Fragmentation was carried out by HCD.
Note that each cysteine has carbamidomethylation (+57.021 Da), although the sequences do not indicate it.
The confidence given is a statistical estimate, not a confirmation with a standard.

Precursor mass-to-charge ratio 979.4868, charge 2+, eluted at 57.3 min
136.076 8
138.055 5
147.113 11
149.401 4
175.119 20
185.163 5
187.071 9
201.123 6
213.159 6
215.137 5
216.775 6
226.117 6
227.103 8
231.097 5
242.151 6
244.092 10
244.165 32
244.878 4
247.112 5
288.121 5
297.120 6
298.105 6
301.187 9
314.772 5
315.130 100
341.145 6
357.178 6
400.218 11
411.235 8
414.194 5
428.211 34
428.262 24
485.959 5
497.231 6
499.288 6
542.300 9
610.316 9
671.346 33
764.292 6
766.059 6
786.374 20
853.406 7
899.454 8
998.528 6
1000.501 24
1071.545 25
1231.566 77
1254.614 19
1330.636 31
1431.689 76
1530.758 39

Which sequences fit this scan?
ADQIVTVCATLDENPGVR (prob. 99%)

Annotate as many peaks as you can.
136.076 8 n/a
138.055 5 n/a
147.113 11 n/a
149.401 4 n/a
175.119 20 y1
185.163 5 internal IV-CO
187.071 9 b2
201.123 6 internal VT
213.159 6 internal IV
215.137 5 internal TL
216.775 6 n/a
226.117 6 n/a
227.103 8 n/a
231.097 5 n/a
242.151 6 internal QI
244.092 10 internal DQ
244.165 32 n/a
244.878 4 n/a
247.112 5 n/a
288.121 5 n/a
297.120 6 b3-H2O
298.105 6 b3-NH3
301.187 9 n/a
314.772 5 n/a
315.130 100 b3
341.145 6 internal ENP
357.178 6 internal DQI
400.218 11 a4
411.235 8 y4-NH3
414.194 5 n/a
428.211 34 b4
428.262 24 y4
485.959 5 n/a
497.231 6 n/a
499.288 6 n/a
542.300 9 y5
610.316 9 b6-H2O
671.346 33 y6
764.292 6 n/a
766.059 6 n/a
786.374 20 y7
853.406 7 n/a
899.454 8 y8
998.528 6 n/a
1000.501 24 y9
1071.545 25 y10
1231.566 77 y11
1254.614 19 n/a
1330.636 31 y12
1431.689 76 y13
1530.758 39 y14